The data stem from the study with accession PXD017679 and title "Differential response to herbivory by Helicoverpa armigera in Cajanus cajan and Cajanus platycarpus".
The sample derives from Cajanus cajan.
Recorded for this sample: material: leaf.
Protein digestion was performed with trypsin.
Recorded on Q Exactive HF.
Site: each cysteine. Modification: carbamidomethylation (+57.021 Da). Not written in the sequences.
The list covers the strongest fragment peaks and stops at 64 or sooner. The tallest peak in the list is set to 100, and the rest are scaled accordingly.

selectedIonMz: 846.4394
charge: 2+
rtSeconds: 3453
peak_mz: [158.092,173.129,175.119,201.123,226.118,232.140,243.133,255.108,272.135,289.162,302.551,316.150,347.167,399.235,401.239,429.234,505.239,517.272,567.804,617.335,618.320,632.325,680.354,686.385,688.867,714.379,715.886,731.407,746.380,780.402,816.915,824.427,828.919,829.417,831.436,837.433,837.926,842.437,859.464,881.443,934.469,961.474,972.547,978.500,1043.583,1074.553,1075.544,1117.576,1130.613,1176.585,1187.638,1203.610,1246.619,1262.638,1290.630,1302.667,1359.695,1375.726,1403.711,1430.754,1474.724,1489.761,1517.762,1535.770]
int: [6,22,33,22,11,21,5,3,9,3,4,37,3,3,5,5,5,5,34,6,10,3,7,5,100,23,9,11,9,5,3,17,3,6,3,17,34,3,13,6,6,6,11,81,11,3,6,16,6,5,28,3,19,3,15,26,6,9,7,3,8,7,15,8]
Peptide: FNKDGSALQLTAVDGR
Est. probability: 99%
PTMs: none
Molecular formula: C72H118N22O25
Theoretical neutral mass: 1690.8638 Da
Precursor error: +0.2 ppm
Backbone bonds with an ion: 13 of 15
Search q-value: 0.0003
Observed mass: 1690.864 Da
Fragment ions:
ion	m/z
y(1)-NH3	158.09
y(1)	175.12
y(2)	232.14
y(3)	347.17
b(4)	505.24
y(5)	517.27
y(6)	618.32
y(7)-NH3	714.38
y(14)(2+)	715.89
y(7)	731.41
p-H2O(2+)	837.43
p-NH3(2+)	837.93
y(8)-NH3	842.44
y(8)	859.46
b(9)	961.47
y(9)	972.55
y(10)	1043.58
b(10)	1074.55
y(11)	1130.61
y(12)	1187.64
y(13)	1302.67
y(14)	1430.75
a(15)	1489.76
b(15)	1517.76
Probable co-eluting peptide: SLDIERPTYTNLNR (2+, m/z 846.44): b(2) 201.12, y(2) 289.16, b(3) 316.15, b(4) 429.23, y(5) 617.34, y(6) 780.40, y(7) 881.44, y(8) 978.50, b(9) 1075.54, b(10) 1176.59, b(11) 1290.63, b(12) 1403.71